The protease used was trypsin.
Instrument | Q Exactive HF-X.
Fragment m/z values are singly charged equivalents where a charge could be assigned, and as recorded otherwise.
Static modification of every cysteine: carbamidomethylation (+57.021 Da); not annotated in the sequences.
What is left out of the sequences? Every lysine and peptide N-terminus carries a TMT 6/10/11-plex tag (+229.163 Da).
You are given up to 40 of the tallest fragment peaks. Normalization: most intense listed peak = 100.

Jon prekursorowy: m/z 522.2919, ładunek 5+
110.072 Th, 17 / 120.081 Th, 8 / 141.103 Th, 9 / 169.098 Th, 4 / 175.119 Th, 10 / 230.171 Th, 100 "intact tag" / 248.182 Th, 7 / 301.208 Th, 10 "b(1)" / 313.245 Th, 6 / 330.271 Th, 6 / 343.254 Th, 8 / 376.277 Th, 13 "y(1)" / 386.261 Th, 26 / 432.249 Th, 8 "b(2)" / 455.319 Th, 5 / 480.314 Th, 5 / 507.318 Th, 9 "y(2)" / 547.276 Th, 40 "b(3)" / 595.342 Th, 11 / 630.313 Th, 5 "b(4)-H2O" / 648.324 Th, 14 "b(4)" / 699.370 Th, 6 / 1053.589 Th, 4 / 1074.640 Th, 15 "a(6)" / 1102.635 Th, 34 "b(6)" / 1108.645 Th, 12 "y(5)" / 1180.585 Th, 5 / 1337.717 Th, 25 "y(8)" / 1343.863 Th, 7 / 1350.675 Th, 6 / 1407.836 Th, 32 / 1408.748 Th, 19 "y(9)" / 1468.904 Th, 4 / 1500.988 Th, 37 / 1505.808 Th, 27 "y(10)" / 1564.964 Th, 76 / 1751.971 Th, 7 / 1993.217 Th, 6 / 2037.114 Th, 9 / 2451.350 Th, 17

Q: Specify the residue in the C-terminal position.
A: K, that is, lysine.

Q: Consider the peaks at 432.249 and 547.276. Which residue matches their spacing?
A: The spacing of 115.027 matches aspartate (D), whose residue mass is 115.027.

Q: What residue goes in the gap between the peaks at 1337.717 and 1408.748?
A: A difference of 71.031 is observed; it matches alanine (A), residue mass 71.037.

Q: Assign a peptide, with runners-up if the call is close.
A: AMDTPKPAGGDEKDMK
Reliability: confident, 99%

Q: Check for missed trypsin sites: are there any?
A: 1 missed: after K13.

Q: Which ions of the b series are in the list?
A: b1, b2, b3, b4 and b6.

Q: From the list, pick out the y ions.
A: y1, y2, y5, y8, y9 and y10.